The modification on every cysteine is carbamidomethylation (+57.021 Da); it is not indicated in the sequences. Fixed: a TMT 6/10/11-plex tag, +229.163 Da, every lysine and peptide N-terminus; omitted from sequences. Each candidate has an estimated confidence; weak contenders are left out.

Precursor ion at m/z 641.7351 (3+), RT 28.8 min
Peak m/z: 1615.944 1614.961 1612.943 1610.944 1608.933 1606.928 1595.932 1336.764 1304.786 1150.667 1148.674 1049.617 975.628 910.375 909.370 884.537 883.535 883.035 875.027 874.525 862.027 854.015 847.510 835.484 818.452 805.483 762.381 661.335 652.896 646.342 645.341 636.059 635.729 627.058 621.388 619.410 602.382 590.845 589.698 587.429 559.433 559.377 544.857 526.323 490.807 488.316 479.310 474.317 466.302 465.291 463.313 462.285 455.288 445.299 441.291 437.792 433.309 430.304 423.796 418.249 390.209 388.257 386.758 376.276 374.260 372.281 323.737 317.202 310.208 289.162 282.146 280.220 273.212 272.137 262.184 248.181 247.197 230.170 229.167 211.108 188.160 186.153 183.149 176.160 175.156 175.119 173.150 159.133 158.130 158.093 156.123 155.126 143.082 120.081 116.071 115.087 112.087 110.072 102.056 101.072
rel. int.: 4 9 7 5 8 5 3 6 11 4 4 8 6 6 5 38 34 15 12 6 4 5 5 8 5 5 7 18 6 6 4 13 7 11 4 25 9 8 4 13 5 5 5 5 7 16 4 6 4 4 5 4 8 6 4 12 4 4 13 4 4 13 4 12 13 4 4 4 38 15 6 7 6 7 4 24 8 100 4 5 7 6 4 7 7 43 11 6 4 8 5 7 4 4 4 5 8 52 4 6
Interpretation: KSTVTITDSKR, probability 99%
Mods: only the fixed ones
Calculated monoisotopic mass: 1922.1769 Da
Precursor mass error: +3.4 ppm
Explained intensity: 39%
Cleavages seen: 7 of 10
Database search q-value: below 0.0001
Protein match: Titin (Ttn, A2ASS6)
Residues: 15534-15544
Protein's organism: Mus musculus
Order taken from the database: S2-T3, T7-D8, S9-K10
Fragment ions:
- cleaved tag, 230.170
- y1, 175.119
- y3²⁺, 310.208
- y3, 619.410
- b5²⁺, 488.316
- precursor-NH3³⁺, 636.059
- b1, 587.429
- b3²⁺, 388.257
- b4²⁺, 437.792
- b8, 1304.786
- y3-NH3, 602.382
- y1-NH3, 158.093
- immonium R-NH3, 112.087
- y5, 835.484
- y7, 1049.617
- precursor-H2O³⁺, 635.729
- b8²⁺, 652.896
- b5, 975.628
- y10, 1336.764
- a1, 559.433
- y5-NH3, 818.452
- b6²⁺, 544.857
- b5-H2O²⁺, 479.310
- y5²⁺, 418.249

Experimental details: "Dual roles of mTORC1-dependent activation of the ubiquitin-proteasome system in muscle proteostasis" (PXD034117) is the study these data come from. The sample under study is from Mus musculus. Recorded for this sample: material: skeletal muscle. Protease used: trypsin. The experiment used Q Exactive HF as its mass spectrometer.